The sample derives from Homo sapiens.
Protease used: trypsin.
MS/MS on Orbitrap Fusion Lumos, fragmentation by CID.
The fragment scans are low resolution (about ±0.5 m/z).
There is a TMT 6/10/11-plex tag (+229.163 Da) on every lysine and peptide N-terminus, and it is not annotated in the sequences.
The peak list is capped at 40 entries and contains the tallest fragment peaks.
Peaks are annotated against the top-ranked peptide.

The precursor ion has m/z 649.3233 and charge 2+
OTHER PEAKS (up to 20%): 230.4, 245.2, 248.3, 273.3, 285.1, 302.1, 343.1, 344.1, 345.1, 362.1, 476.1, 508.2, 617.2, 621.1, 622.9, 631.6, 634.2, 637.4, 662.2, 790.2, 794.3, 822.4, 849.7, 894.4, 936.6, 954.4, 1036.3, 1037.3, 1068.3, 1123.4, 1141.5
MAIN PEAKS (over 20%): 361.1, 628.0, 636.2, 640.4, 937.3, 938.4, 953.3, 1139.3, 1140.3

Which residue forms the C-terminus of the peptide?
R = arginine.

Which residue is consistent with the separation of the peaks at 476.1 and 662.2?
Measured gap 186.1 versus residue mass 186.1: a match to tryptophan (W).

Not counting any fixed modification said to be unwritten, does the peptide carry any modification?
Modifications to report: none.

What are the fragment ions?
343.1 = y3-H2O+; 345.1 = b1+; 361.1 = y3+; 362.1 = y3+ iso1; 476.1 = y4+; 508.2 = b2+; 636.2 = b3+; 637.4 = b3+ iso1; 640.4 = parent-H2O++; 662.2 = y5+; 790.2 = y6+; 794.3 = a4+; 822.4 = b4+; 937.3 = b5+; 938.4 = b5+ iso1; 953.3 = y7+; 954.4 = y7+ iso1; 1036.3 = b6+; 1037.3 = b6+ iso1; 1123.4 = b7+

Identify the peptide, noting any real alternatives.
DYQWDVSR (almost certain)

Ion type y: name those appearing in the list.
y3, y4, y5, y6 and y7.

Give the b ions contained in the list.
b1, b2, b3, b4, b5, b6 and b7.